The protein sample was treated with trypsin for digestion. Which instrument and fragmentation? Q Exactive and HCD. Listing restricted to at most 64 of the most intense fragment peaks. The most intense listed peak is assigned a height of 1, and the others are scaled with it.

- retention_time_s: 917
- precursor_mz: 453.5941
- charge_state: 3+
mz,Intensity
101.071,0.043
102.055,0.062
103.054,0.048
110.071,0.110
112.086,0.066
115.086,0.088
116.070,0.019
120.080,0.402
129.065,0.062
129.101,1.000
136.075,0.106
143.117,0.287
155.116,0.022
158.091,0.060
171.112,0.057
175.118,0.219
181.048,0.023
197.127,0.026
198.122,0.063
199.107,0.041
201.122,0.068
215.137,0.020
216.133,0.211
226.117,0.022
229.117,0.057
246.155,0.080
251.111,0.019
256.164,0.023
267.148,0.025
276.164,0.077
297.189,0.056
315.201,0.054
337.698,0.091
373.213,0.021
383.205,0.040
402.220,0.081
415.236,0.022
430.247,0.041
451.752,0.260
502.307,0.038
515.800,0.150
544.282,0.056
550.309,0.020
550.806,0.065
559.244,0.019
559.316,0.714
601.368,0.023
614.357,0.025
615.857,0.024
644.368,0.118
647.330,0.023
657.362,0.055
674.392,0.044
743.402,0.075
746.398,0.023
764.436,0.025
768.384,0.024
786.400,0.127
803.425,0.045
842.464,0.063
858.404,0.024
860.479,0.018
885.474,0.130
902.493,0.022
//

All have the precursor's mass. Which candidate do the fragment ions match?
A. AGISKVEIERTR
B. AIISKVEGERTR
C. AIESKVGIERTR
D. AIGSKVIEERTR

A: AGISKVEIERTR.

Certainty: confident, 99%
Fragment ions: 559.316: y9++, 143.117: int GI-CO, 451.752: y7++, 175.118: y1+, 216.133: int SK, 515.800: y8++, 885.474: y7-NH3+, 786.400: y6-NH3+, 644.368: y11++, 337.698: y5++, 402.220: y6++, 276.164: y2+, 201.122: int IS, 112.086: R-NH3 immonium, 550.806: y9-NH3++, 198.122: int SK-H2O, 102.055: E immonium, 129.065: b2+, 158.091: y1-NH3+, 229.117: int VE, 171.112: int GI, 297.189: int SKV-H2O, 544.282: y4-NH3+, 657.362: y5-NH3+, 315.201: int SKV, 803.425: y6+, 674.392: y5+, 101.071: a2+, 615.857: y10++, 415.236: y3-NH3+, 902.493: y7+, 373.213: y9+++, 550.309: y9-H2O++